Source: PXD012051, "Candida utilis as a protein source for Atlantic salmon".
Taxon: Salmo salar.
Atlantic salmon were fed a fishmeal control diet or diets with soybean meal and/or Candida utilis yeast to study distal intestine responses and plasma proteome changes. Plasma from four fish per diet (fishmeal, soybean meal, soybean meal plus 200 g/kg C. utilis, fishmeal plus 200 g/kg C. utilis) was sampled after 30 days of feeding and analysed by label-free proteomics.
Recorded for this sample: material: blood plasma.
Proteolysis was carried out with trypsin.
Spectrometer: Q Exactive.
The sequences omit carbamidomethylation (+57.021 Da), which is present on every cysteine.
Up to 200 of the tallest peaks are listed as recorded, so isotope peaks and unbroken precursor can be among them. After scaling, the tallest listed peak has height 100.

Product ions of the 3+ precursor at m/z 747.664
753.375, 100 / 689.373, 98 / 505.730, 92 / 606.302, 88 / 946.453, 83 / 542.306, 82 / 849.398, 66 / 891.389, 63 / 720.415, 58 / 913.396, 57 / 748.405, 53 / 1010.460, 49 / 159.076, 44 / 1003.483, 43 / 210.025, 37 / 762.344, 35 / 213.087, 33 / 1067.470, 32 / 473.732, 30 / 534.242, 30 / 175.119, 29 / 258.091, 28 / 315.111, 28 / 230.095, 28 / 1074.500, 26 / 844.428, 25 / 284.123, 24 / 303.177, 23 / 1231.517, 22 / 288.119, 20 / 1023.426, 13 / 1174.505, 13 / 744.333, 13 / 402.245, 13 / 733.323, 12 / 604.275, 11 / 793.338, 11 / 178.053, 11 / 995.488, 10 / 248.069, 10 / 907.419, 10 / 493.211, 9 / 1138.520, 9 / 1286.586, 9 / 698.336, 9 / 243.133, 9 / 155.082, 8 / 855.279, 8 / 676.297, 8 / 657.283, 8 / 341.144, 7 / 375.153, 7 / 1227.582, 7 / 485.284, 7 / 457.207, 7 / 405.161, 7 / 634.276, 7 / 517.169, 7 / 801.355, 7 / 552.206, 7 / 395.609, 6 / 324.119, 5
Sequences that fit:
- SAESCKVEPDAGPCFGM(ox)VQR 0.99
Mods: oxidation on M17 | Chemical formula: C91H145N27O33S3 | Monoisotopic mass: 2239.9660 Da | Intensity explained: 79% | Protein: Protein AMBP (AMBP, B5XD04) | Position in protein: 233-252 | Taxon: Salmo salar
Peak annotations: 155.082 (GP internal), 159.076 (b2+), 175.119 (y1+), 213.087 (PD internal), 230.095 (PC-CO internal), 248.069 (SC internal), 258.091 (PC internal), 284.123 (PDA internal), 288.119 (b3+), 303.177 (y2+), 315.111 (GPC internal), 341.144 (PDAG internal), 375.153 (b4+), 402.245 (y3+), 405.161 (PCF internal), 457.207 (y7++), 473.732 (y8-CH4SO++), 485.284 (y4-CH4SO+), 505.730 (y8++), 517.169 (b5-H2O+), 534.242 (y9++), 542.306 (y5-CH4SO+), 606.302 (y5+), 689.373 (y6-CH4SO+), 744.333 (b7-H2O+), 753.375 (y6+), 762.344 (b7+), 849.398 (y7-CH4SO+), 891.389 (b8+), 913.396 (y7+), 946.453 (y8-CH4SO+), 1003.483 (y9-CH4SO+), 1010.460 (y8+), 1067.470 (y9+), 1138.520 (y10+), 1174.505 (b11+), 1231.517 (b12+), 1286.586 (y12-CH4SO+)